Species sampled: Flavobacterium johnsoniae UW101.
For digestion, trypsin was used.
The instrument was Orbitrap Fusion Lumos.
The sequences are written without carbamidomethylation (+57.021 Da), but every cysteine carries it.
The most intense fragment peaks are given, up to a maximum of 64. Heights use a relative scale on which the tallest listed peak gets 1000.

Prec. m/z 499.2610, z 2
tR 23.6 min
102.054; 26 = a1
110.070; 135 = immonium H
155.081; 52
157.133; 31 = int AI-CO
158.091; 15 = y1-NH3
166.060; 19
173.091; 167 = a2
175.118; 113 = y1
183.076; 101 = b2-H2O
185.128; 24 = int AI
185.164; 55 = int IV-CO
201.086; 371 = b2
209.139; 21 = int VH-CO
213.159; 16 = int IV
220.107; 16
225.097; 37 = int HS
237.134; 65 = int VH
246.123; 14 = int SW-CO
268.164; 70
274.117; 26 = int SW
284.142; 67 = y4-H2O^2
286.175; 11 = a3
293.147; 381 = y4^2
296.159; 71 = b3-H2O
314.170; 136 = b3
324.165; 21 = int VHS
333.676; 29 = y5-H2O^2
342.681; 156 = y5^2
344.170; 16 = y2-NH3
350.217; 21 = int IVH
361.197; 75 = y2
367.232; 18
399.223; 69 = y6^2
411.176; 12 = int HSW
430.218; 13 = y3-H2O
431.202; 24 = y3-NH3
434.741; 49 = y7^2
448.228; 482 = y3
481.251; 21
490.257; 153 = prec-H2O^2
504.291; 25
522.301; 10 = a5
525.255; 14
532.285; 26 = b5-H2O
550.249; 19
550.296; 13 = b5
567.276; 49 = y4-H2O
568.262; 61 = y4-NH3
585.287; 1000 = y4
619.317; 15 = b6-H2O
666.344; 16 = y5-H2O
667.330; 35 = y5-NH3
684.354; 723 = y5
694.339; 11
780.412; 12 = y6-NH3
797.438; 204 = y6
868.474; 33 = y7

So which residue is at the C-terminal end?
Arginine [R].

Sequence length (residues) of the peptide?
8 residues in total.

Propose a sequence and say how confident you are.
#1 EAIVHSWR [firm]

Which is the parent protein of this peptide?
Beta-N-acetylglucosaminidase-like protein Glycoside hydrolase family 20 (Fjoh_4556, A5FB64), residues 393 to 400.

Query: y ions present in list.
y1, y2, y3, y4, y5, y6 and y7.

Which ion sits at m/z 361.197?
m/z 361.197 is assigned as y2, that is, the last 2 residues (WR), charge 1+.